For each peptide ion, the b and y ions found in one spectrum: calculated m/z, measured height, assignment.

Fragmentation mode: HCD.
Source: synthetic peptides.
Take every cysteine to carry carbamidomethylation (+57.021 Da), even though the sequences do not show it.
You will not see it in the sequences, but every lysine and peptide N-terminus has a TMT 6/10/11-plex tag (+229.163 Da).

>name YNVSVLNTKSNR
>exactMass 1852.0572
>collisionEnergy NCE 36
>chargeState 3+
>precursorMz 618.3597
m/z;Relative intensity;annotation
175.119;68;y1+
289.162;8;y2+
376.194;16;y3+
393.234;44;b1+
417.753;12;y5++
474.775;12;y6++
507.276;68;b2+
531.317;20;y7++
580.851;16;y8++
606.345;60;b3+
624.367;40;y9++
673.901;24;y10++
693.377;96;b4+
730.923;76;y11++
733.452;8;y4+
739.443;24;b9++
782.959;12;b10++
792.445;88;b5+
834.500;16;y5+
839.980;100;b11++
905.529;32;b6+
948.542;36;y6+
1019.572;12;b7+
1061.626;36;y7+
1120.620;4;b8+
1160.695;12;y8+
1247.727;44;y9+
1346.795;4;y10+

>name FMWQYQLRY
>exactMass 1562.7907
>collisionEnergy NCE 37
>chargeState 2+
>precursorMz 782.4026
m/z;Relative intensity;annotation
182.081;4;y1+
338.182;7;y2+
377.239;54;b1+
451.266;5;y3+
508.279;61;b2+
691.866;13;b8++
694.358;49;b3+
742.388;16;y5+
822.417;100;b4+
870.447;19;y6+
985.480;39;b5+
1056.526;41;y7+
1113.539;32;b6+
1187.567;54;y8+
1226.623;10;b7+

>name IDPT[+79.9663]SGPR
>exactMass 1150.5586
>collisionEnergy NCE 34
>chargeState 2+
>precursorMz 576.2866
m/z;Relative intensity;annotation
175.119;14;y1+
272.172;4;y2+
329.193;4;y3+
343.254;7;b1+
416.225;13;y4+
458.281;100;b2+
694.292;4;y6+

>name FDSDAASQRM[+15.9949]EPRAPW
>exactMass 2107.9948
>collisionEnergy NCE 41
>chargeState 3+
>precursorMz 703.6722
m/z;Relative intensity;annotation
205.097;14;y1+
302.150;100;y2+
373.187;12;y3+
377.239;13;b1+
492.266;41;b2+
529.288;4;y4+
579.298;9;b3+
604.299;14;b9++
626.341;99;y5+
637.309;2;y10++
694.325;95;b4+
708.346;2;y12++
742.338;4;b11++
755.383;8;y6+
765.362;35;b5+
836.399;21;b6+
902.419;2;y7+
923.431;8;b7+
1051.489;4;b8+
1207.590;2;b9+

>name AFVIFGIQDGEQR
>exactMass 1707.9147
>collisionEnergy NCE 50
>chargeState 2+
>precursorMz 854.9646
m/z;Relative intensity;annotation
175.119;33;y1+
301.207;100;b1+
303.178;32;y2+
448.276;73;b2+
489.242;22;y4+
547.344;34;b3+
660.428;11;b4+
807.497;2;b5+
864.518;3;b6+

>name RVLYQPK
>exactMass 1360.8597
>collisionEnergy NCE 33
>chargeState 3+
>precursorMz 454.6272
m/z;Relative intensity;annotation
193.639;5;b1++
237.168;16;y2++
243.174;3;b2++
299.716;5;b3++
376.276;21;y1+
381.247;9;b4++
386.271;3;b1+
445.276;49;b5++
473.328;100;y2+
493.803;4;b6++
598.424;3;b3+
601.387;5;y3+
761.487;7;b4+
764.450;2;y4+
889.546;8;b5+

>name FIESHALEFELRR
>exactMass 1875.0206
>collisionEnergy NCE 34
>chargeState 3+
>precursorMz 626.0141
m/z;Relative intensity;annotation
175.119;74;y1+
222.656;12;y3++
331.220;4;y2+
360.711;18;y5++
377.239;19;b1+
422.232;79;b5++
425.233;4;y6++
444.304;10;y3+
457.750;39;b6++
490.323;19;b2+
514.292;9;b7++
517.293;8;y8++
573.347;6;y4+
578.814;17;b8++
585.823;6;y9++
619.365;63;b3+
629.339;21;y10++
652.348;3;b9++
693.860;5;y11++
706.397;100;b4+
716.869;8;b10++
720.415;12;y5+
750.402;12;y12++
773.411;3;b11++
843.456;12;b5+
849.458;13;y6+
851.462;19;b12++
914.493;8;b6+
962.542;14;y7+
1027.577;4;b7+
1033.579;12;y8+
1156.620;7;b8+
1545.815;4;b11+

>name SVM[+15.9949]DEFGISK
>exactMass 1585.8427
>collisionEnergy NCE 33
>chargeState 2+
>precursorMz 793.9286
m/z;Relative intensity;annotation
317.202;81;b1+
376.276;67;y1+
416.271;68;b2+
463.308;100;y2+
563.306;9;b3+
576.392;17;y3+
633.413;51;y4+
678.333;38;b4+
780.482;46;y5+
807.376;14;b5+
909.524;58;y6+
954.444;7;b6+
1011.465;7;b7+
1024.551;16;y7+
1124.550;8;b8+
1171.587;6;y8+
1211.582;2;b9+
1270.655;2;y9+

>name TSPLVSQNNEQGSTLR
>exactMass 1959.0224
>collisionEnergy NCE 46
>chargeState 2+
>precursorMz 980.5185
m/z;Relative intensity;annotation
175.119;91;y1+
288.203;21;y2+
331.218;100;b1+
389.251;11;y3+
418.250;96;b2+
476.283;8;y4+
515.303;10;b3+
533.304;15;y5+
628.387;85;b4+
661.363;23;y6+
727.455;32;b5+
790.405;6;y7+
814.487;9;b6+
904.448;6;y8+
942.546;4;b7+
1018.491;5;y9+
1056.589;2;b8+
1146.550;3;y10+
1170.632;1;b9+
1233.582;7;y11+
1332.650;3;y12+

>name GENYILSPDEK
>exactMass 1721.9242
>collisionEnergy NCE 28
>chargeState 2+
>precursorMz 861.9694
m/z;Relative intensity;annotation
287.192;7;b1+
376.276;34;y1+
416.234;23;b2+
505.318;100;y2+
530.277;20;b3+
620.345;4;y3+
693.341;37;b4+
717.398;54;y4+
804.430;53;y5+
806.425;53;b5+
917.514;37;y6+
919.509;45;b6+
1006.541;29;b7+
1030.598;13;y7+
1193.661;4;y8+
1218.620;27;b9+
1307.704;6;y9+
1347.663;6;b10+